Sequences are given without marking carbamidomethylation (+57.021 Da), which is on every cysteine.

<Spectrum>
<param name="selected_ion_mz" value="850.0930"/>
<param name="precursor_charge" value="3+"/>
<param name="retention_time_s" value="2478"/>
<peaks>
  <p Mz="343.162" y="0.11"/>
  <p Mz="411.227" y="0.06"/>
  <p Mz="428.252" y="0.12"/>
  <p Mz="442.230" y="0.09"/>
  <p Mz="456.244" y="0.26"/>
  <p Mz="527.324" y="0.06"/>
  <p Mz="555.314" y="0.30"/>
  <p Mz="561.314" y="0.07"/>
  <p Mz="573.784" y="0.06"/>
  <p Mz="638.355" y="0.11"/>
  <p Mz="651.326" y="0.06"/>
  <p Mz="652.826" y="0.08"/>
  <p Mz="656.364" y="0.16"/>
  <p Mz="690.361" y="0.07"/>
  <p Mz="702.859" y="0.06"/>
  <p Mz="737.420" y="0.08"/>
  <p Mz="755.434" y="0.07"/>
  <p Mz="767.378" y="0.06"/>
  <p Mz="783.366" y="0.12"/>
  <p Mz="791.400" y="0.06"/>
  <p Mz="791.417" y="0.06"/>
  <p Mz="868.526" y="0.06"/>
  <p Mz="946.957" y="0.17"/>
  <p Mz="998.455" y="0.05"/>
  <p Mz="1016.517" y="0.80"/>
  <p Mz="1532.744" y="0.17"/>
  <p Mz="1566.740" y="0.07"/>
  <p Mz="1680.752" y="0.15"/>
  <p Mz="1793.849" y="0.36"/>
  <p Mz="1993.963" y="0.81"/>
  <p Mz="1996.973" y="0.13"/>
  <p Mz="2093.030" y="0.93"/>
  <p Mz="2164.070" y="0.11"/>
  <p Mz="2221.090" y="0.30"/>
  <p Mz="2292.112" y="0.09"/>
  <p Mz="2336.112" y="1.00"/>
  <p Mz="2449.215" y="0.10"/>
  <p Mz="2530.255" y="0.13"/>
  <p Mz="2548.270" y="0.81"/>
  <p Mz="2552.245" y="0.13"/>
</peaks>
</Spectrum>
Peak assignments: 561.314 -> y4, 690.361 -> y5 +E, 791.400 -> y6 +T, 1016.517 -> y8 +PQ, 651.326 -> y11^2 +GVE, 1680.752 -> y15, 1793.849 -> y16 +L, 946.957 -> y17^2 +V, 1993.963 -> y18 +T, 2093.030 -> y19 +V, 2164.070 -> y20 +A, 2221.090 -> y21 +G, 2336.112 -> y22 +D, 2449.215 -> y23 +L, 456.244 -> b5, 555.314 -> b6 +V, 656.364 -> b7 +T, 755.434 -> b8 +V, 868.526 -> b9 +L, 1532.744 -> b16, 638.355 -> b7-18, 737.420 -> b8-18, 428.252 -> a5, 2548.270 -> precursor, 343.162 -> int. DGAV
Proposed peptides:
  VLDGAVTVLDGNAGVEPQTETVWR with a sodium ion in place of a proton (+21.982 Da) (unlocalised) [fairly confident, 90%]
Measured neutral mass: 2547.257 Da

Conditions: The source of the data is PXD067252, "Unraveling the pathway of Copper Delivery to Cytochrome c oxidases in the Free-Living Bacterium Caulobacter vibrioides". Derived from Caulobacter vibrioides NA1000. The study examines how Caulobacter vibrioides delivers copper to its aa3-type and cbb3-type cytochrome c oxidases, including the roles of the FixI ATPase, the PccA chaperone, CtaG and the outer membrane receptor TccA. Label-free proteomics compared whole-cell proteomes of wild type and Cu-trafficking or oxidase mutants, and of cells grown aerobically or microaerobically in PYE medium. The sample: strain: NA1000; material: whole cells. enzyme=trypsin. What were the spectra measured on? timsTOF Pro.